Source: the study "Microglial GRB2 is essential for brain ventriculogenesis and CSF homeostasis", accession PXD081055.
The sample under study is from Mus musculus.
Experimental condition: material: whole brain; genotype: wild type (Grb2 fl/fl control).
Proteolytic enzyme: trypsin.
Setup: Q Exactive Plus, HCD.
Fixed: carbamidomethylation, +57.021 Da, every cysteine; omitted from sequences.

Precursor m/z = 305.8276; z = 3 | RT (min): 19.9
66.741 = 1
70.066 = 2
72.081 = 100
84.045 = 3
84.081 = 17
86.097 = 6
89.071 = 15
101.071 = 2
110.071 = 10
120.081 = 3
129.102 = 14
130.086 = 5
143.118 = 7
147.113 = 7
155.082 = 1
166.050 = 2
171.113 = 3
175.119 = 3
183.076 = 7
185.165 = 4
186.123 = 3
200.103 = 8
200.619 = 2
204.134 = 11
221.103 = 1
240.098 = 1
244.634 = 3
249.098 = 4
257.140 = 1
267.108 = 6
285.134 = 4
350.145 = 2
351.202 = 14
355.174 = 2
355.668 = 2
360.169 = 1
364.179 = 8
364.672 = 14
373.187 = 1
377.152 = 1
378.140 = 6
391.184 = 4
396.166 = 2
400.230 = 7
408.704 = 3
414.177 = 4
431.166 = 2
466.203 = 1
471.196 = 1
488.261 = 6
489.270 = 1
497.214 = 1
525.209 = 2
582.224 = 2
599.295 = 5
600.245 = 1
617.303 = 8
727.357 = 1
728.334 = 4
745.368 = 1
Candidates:
- VAQEHFGK (prob. 99%)
Modified residues: none
Theoretical neutral mass: 914.4610 Da
Measured neutral mass: 914.461 Da
Residues the ladder does not order: none
Fragment matches:
immonium V 72.081
immonium E-H2O 84.045
immonium K-NH3 84.081
immonium Q 101.071
immonium H 110.071
immonium F 120.081
y1-H2O 129.102
y1-NH3 130.086
a2 143.118
y1 147.113
b2 171.113
y2-H2O 186.123
int. AQ 200.103
y2 204.134
y4++ 244.634
int. EH-H2O 249.098
int. HF-CO 257.140
int. EH 267.108
int. HF 285.134
y3 351.202
y6-H2O++ 364.179
y6-NH3++ 364.672
y6++ 373.187
int. EHF-H2O 396.166
y7++ 408.704
int. EHF 414.177
int. AQEH 466.203
int. EHFG 471.196
y4 488.261
y5-H2O 599.295
y5 617.303
y6-H2O 727.357
y6-NH3 728.334
y6 745.368